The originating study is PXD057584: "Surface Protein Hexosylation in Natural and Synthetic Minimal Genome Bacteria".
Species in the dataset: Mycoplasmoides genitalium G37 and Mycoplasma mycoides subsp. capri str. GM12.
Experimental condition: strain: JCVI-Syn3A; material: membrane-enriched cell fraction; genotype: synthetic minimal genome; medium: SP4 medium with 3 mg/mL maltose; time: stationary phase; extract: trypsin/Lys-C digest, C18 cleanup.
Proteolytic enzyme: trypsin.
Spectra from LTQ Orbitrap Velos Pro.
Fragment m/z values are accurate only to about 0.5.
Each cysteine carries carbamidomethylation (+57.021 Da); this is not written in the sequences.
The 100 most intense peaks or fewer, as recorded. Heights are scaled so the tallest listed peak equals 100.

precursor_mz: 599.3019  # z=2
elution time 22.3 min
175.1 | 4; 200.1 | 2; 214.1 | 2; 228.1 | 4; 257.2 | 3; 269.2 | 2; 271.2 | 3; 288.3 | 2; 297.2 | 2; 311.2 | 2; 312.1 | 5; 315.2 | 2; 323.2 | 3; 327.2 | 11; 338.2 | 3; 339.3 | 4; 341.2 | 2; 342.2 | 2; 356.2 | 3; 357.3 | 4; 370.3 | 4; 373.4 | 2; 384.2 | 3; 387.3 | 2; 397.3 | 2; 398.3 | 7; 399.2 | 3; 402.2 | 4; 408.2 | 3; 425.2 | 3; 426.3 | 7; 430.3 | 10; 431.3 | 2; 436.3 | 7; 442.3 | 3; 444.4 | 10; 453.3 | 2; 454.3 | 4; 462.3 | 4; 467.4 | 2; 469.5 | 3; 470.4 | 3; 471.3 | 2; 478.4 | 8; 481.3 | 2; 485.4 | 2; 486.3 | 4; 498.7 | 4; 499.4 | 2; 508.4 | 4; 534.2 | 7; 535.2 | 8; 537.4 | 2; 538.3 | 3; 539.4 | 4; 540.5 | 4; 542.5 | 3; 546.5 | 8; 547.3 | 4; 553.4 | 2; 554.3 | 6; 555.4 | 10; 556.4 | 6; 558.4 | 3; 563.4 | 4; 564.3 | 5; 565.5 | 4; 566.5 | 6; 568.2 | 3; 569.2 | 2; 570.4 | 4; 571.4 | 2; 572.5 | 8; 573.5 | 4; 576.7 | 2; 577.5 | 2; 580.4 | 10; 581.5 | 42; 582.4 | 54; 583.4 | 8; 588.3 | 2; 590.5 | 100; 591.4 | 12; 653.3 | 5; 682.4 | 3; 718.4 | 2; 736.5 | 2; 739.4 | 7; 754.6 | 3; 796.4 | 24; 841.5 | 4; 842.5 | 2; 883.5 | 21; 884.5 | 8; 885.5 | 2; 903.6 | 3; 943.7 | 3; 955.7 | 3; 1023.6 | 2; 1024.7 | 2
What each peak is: 175.1: y1 +R; 402.2: y3 +NI; 539.4: y4 +H; 653.3: y5 +N; 327.2: y5++; 841.5: y7 +ST; 535.2: y9++ +LN; 357.3: b3 +ELN; 444.4: b4 +S; 796.4: b7 +TNH; 271.2: y2-NH3; 384.2: y3-H2O; 339.3: b3-H2O; 426.3: b4-H2O; 590.5: p-H2O++; 842.5: y7 iso1
Rank 1: ELNSTNHNIR
Estimated confidence: confident
PTMs: none
Intensity explained: 32%
Source protein: DNA polymerase I (polA, A0AAE2JTK8)
Location: 799-808
Observed mass: 1196.589 Da
Residues the ladder does not order: L2-N3, N8-I9